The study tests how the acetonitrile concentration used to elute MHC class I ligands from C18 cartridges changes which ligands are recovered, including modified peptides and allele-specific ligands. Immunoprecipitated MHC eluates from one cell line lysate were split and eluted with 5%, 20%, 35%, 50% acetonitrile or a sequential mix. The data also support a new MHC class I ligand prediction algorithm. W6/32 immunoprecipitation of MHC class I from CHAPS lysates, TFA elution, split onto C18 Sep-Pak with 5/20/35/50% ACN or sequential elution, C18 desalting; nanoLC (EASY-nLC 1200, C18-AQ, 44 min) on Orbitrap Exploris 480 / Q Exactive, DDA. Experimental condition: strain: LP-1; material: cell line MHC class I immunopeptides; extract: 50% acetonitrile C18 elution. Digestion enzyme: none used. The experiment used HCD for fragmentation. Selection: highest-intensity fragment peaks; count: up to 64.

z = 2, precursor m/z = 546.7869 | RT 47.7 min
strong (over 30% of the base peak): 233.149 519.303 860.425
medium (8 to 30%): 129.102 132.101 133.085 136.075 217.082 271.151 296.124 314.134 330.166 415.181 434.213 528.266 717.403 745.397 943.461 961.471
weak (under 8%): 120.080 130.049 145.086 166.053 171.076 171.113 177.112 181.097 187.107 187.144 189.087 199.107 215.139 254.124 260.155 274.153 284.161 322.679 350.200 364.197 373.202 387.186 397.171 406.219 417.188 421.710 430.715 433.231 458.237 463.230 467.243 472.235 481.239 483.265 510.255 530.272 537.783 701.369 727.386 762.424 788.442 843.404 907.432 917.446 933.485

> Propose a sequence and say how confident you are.
* NRYLPTDTL, probability 0.99

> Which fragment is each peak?
| m/z | ion |
|---|---|
| 132.101 | y1 |
| 136.075 | imm. Y |
| 171.113 | internal PT-28 |
| 181.097 | internal PT-18 |
| 189.087 | internal TD-28 |
| 199.107 | internal PT |
| 215.139 | y2-18 |
| 217.082 | internal TD |
| 233.149 | y2 |
| 254.124 | b2-17 |
| 271.151 | b2 |
| 274.153 | b4^2+ |
| 296.124 | internal PTD-18 |
| 314.134 | internal PTD |
| 322.679 | b5^2+ |
| 330.166 | y3-18 |
| 364.197 | b6-18^2+ |
| 373.202 | b6^2+ |
| 406.219 | a3 |
| 415.181 | internal PTDT |
| 417.188 | b3-17 |
| 421.710 | b7-18^2+ |
| 430.715 | b7^2+ |
| 434.213 | b3 |
| 472.235 | b8-18^2+ |
| 481.239 | b8^2+ |
| 528.266 | y5-18 |
| 530.272 | b4-17 |
| 537.783 | parent-18^2+ |
| 717.403 | a6 |
| 727.386 | b6-18 |
| 745.397 | b6 |
| 843.404 | b7-17 |
| 860.425 | b7 |
| 943.461 | b8-18 |
| 961.471 | b8 |

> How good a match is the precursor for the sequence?
The calculated m/z comes out at 546.7878, for an error of -1.7 ppm.

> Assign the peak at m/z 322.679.
Identity of m/z 322.679: b5^2+ - the first 5 residues (NRYLP), charge 2+.

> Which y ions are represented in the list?
y1 and y2.